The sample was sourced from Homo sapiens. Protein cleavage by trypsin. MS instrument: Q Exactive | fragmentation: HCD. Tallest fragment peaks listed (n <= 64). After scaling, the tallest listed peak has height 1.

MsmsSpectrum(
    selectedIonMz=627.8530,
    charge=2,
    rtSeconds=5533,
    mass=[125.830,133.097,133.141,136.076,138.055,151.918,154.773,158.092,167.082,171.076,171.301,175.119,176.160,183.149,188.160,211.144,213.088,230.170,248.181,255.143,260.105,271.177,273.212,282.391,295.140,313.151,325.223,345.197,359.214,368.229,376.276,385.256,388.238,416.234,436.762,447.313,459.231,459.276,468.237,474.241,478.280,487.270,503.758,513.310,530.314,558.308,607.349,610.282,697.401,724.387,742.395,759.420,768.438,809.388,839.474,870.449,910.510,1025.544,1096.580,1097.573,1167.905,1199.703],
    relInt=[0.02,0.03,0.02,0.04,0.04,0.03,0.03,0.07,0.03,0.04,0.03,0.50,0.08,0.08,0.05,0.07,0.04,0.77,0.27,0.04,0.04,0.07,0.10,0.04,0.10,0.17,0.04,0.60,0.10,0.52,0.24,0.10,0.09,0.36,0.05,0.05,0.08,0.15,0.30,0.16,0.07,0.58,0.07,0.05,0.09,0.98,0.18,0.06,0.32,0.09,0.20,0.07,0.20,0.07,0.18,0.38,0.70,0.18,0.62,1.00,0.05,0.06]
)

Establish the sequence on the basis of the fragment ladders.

The precursor at m/z 627.8530 with charge 2+ has a neutral mass of 1253.691 Da.

Reading from the C-terminal end, the y series starts at water plus a proton (19.018):
y1 175.119: +156.101 = R
y3 385.256: +210.137 = a gap that could be L/I + P
y4 513.310: +128.054 = Q
y6 697.401: +184.091 = a gap that could be P + S
y7 768.438: +71.037 = A
y8 839.474: +71.036 = A
y9 910.510: +71.036 = A
Intact peptide (MH+) less the final y ion: 344.19 = D with the terminal +229.16

The b ladder begins at 1.007 (a proton) and is read from the N-terminus:
b1 345.197: +344.190 = D with the terminal +229.16
b2 416.234: +71.037 = A
b3 487.270: +71.036 = A
b4 558.308: +71.038 = A
b6 742.395: +184.087 = a gap that could be P + S
b7 870.449: +128.054 = Q
From the last b ion to the whole peptide (MH+ - H2O): 366.24 = an unread stretch

Combined: [+229.1629]-DAAA<184.087>Q<210.137>R. These steps give only the mass of each gap.

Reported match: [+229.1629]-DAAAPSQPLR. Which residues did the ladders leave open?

The gap of 184.087 is PS, calculated 184.085.
The gap of 210.137 is PL, calculated 210.137.
Peptide mass: 1253.693 Da (calculated).

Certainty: 0.99
Peak assignments:
- 158.092: y1-NH3
- 175.119: y1
- 183.149: internal PL-CO
- 211.144: internal PL
- 230.170: whole tag
- 271.177: y2-NH3
- 295.140: internal PSQ-H2O
- 313.151: internal PSQ
- 345.197: b1
- 368.229: y3-NH3
- 385.256: y3
- 388.238: a2
- 416.234: b2
- 459.276: a3
- 487.270: b3
- 513.310: y4
- 530.314: a4
- 558.308: b4
- 697.401: y6
- 724.387: b6-H2O
- 742.395: b6
- 768.438: y7
- 839.474: y8
- 870.449: b7
- 910.510: y9